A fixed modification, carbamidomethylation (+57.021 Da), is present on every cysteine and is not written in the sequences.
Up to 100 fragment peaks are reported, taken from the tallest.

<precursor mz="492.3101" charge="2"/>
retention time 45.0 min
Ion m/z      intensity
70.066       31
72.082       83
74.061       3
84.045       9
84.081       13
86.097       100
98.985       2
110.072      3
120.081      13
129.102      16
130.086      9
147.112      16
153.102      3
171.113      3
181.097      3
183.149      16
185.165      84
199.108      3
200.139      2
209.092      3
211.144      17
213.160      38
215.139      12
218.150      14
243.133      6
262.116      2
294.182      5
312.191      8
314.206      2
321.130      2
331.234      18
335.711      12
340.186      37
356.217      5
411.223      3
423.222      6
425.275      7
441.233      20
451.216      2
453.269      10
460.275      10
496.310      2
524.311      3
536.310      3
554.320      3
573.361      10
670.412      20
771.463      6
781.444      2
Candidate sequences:
  VLTPLEIAK (almost certain)
Modified residues: none | Monoisotopic mass: 982.6063 Da | Mass error: -0.6 ppm | Share of listed intensity explained: 93% | Backbone bonds with an ion: 7 of 8 | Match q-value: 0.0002 | Source protein: Isoform 3 of Dystonin (DST, Q03001-3) | Residues: 2011-2019 | Observed mass: 982.606 Da | Residues the ladder does not order: V1-L2
Fragment annotation: 147.112 is y1 +K | 218.150 is y2 +A | 331.234 is y3 +I | 460.275 is y4 +E | 573.361 is y5 +L | 670.412 is y6 +P | 335.711 is y6(2+) | 771.463 is y7 +T | 213.160 is b2 +VL | 314.206 is b3 +T | 129.102 is y1-H2O | 130.086 is y1-NH3 | 200.139 is y2-H2O | 185.165 is a2 | 171.113 is int(TP-CO) | 181.097 is int(TP-H2O) | 183.149 is int(PL-CO) | 199.108 is int(TP) | 211.144 is int(PL) | 215.139 is int(LT) | 243.133 is int(LE) | 294.182 is int(LTP-H2O) | 312.191 is int(LTP) | 340.186 is int(PLE) | 356.217 is int(LEI) | 425.275 is int(LTPL) | 441.233 is int(TPLE) | 453.269 is int(PLEI) | 524.311 is int(PLEIA) | 70.066 is imm(P) | 72.082 is imm(V) | 74.061 is imm(T) | 84.045 is imm(E-H2O) | 84.081 is imm(K-NH3) | 86.097 is imm(L/I)

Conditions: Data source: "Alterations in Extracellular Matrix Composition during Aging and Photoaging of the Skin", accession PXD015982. The biological source of the sample is Homo sapiens. Recorded for this sample: material: skin, hip. The protease used was trypsin. The mass spectrometer was LTQ Orbitrap Velos.